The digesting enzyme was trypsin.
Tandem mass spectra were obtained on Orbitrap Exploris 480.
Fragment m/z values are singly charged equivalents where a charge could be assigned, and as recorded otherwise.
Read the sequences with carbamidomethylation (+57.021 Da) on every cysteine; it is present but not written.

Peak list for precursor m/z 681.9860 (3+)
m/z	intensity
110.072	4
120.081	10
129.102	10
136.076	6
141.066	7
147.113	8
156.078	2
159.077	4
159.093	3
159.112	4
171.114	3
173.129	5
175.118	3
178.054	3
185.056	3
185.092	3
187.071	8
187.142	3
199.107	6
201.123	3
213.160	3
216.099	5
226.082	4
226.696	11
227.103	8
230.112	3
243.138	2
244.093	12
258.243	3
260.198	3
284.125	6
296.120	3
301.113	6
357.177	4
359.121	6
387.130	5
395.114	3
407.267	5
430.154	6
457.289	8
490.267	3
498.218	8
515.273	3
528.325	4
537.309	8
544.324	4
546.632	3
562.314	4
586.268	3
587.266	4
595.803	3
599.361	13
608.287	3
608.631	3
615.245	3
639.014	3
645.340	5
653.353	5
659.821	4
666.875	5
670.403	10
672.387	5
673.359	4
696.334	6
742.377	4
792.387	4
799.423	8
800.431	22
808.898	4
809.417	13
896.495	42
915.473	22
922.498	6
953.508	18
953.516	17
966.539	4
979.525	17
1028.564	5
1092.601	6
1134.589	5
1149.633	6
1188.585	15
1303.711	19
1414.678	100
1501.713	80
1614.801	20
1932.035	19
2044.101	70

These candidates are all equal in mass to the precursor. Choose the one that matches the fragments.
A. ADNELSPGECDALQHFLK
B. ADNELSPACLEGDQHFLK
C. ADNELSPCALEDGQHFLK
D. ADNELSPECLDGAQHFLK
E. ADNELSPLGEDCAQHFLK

D, i.e. ADNELSPECLDGAQHFLK.

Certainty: confident
Labelled peaks: {"y12": 1414.68, "y13": 1501.71, "y7": 800.43, "y8": 915.47, "y14": 1614.80, "y10": 1188.59, "int DGA": 244.09, "y1-H2O": 129.10, "Imm-F": 120.08, "b2": 187.07, "y1": 147.11, "b4": 430.15, "b3": 301.11, "int DNE": 359.12, "y3": 407.27, "y9": 1028.56, "y5": 672.39, "a2": 159.08, "int NEL": 357.18, "y4": 544.32, "Imm-H": 110.07, "y2": 260.20, "int PECLD": 615.25}